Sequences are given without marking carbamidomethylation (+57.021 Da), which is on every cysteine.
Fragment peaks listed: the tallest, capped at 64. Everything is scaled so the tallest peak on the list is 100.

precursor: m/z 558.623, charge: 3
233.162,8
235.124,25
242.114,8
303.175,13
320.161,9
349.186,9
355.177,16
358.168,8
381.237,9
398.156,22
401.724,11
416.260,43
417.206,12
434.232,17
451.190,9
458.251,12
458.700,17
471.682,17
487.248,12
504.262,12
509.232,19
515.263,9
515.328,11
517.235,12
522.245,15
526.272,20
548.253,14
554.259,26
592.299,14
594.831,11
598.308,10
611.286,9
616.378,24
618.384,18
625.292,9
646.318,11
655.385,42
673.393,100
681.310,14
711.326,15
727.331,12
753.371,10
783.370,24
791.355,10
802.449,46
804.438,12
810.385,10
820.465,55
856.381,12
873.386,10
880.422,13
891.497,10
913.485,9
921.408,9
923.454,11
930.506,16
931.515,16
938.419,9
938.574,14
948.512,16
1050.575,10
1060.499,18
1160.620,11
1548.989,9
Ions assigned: y3 +AGR at 303.175, y4 +L at 416.260, y5 +V at 515.328, y6 +T at 616.378, y7 +G at 673.393, y8 +F at 820.465, y9 +A at 891.497, y10 +G at 948.512, b5 at 554.259, b6 +A at 625.292, b8 +TG at 783.370, y7-H2O at 655.385, y8-H2O at 802.449, y10-H2O at 930.506, y10-NH3 at 931.515, y13-NH3 at 1160.620, internal YVG at 320.161
Putative peptide: YAYVGATGAFGTVLAGR - high
Formula: C77H116N20O22 | Calculated mass: 1672.8573 Da | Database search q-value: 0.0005 | Observed mass: 1672.847 Da | Residues whose order the peaks leave open: Y1-G5, A15-R17

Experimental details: The sample was digested using trypsin. The peptides were measured on timsTOF Pro.